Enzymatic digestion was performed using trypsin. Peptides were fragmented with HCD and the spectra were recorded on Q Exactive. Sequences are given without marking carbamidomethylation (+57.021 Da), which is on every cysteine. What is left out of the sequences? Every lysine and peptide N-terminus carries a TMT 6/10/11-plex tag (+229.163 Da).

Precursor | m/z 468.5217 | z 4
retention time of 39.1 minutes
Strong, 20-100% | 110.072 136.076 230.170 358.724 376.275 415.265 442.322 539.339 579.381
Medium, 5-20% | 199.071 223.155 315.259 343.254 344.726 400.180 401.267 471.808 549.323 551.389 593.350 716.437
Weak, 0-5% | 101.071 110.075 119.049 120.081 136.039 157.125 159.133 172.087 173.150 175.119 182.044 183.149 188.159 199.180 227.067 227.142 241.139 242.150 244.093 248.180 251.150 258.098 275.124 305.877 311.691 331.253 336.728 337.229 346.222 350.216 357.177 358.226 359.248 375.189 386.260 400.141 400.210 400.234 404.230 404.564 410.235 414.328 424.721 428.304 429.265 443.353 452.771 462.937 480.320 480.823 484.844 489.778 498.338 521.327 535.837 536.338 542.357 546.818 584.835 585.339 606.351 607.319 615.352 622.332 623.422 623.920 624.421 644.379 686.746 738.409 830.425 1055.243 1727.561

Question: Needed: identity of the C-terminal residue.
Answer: K (lysine).

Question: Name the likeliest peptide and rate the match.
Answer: LVHHILQDM(ox)YK (confidence 0.99)

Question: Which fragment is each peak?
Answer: 101.071 immonium Q; 110.072 immonium H; 136.076 immonium Y; 223.155 int. HI-CO; 230.170 whole tag; 242.150 int. LQ; 244.093 int. QD; 251.150 int. HI; 275.124 int. HH; 315.259 a1; 343.254 b1; 357.177 int. LQD; 358.724 b4++; 359.248 y1-NH3; 376.275 y1; 414.328 a2; 415.265 b5++; 442.322 b2; 471.808 b6++; 521.327 y2-H2O; 535.837 b7++; 536.338 b7++ iso1; 539.339 y2; 551.389 a3; 579.381 b3; 584.835 b8-NH3++; 593.350 b8++; 716.437 b4

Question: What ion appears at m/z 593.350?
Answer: Ion: b8++. m/z: 593.350. Corresponds to the first 8 residues (LVHHILQD), charge 2+.